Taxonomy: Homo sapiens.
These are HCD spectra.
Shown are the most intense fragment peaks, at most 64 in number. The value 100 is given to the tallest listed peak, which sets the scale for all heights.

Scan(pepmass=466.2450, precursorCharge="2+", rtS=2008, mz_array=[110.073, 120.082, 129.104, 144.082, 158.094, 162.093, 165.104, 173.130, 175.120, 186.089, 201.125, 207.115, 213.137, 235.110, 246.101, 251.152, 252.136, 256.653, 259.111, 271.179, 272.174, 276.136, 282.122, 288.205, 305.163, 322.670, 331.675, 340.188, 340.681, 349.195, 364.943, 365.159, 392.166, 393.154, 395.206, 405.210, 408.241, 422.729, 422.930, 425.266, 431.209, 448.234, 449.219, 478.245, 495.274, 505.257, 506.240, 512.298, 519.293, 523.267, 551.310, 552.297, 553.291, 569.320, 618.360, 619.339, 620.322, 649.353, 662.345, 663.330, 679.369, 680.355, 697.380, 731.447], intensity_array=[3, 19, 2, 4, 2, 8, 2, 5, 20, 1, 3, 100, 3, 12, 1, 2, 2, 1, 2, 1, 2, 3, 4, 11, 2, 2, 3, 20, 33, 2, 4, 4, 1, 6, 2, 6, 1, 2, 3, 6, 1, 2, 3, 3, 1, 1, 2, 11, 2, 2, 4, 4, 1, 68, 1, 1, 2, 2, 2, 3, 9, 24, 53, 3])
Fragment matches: {"175.120": "y1", "288.205": "y2", "425.266": "y3", "512.298": "y4", "256.653": "y4(2+)", "569.320": "y5", "697.380": "y6", "349.195": "y6(2+)", "422.729": "y7(2+)", "235.110": "b2", "158.094": "y1-17", "271.179": "y2-17", "408.241": "y3-17", "495.274": "y4-17", "551.310": "y5-18", "552.297": "y5-17", "679.369": "y6-18", "680.355": "y6-17", "340.188": "y6-18(2+)", "340.681": "y6-17(2+)", "207.115": "a2", "186.089": "internal-QG", "251.152": "internal-HL", "276.136": "internal-FQ", "282.122": "internal-GSH", "395.206": "internal-GSHL", "110.073": "immonium H", "120.082": "immonium F"}
Leading candidate: SFQGSHLR
Confidence in the match: 0.99
Formula: C40H62N14O12
Protein's organism: Homo sapiens
Precursor neutral mass: 930.475 Da